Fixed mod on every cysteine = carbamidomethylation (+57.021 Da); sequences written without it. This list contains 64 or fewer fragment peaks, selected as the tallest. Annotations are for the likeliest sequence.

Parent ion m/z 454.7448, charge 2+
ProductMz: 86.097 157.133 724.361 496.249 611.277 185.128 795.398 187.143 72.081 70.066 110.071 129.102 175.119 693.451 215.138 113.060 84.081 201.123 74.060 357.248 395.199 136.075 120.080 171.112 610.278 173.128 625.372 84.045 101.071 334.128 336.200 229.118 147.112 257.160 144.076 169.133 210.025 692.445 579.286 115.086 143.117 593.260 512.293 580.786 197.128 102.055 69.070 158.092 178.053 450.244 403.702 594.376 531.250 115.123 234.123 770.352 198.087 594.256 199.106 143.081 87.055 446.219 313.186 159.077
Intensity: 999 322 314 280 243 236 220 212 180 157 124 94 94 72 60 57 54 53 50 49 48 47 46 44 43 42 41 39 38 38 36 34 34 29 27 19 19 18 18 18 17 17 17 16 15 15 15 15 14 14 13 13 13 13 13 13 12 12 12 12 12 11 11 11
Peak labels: 175.119 is y1 +R, 395.199 is y3 +GY, 496.249 is y4 +T, 611.277 is y5 +D, 724.361 is y6 +L, 795.398 is y7 +A, 185.128 is b2 +IA, 158.092 is y1-NH3, 594.256 is y5-NH3, 157.133 is a2, 159.077 is int. TG, 201.123 is int. LD-CO, 229.118 is int. LD, 74.060 is Imm-T, 86.097 is Imm-L/I, 136.075 is Imm-Y
Candidate sequences:
- IALDTGYR | near certain
Modifications: none | Precursor error: -1.4 ppm | Share of listed intensity explained: 61% | Cleavages seen: 6 of 7 | Observed mass: 907.475 Da | Stretches of unproven order: G6-Y7

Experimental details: The biological source of the sample is Amycolatopsis mediterranei S699. Digestion of the proteins employed trypsin. For these measurements the instrument was Q Exactive.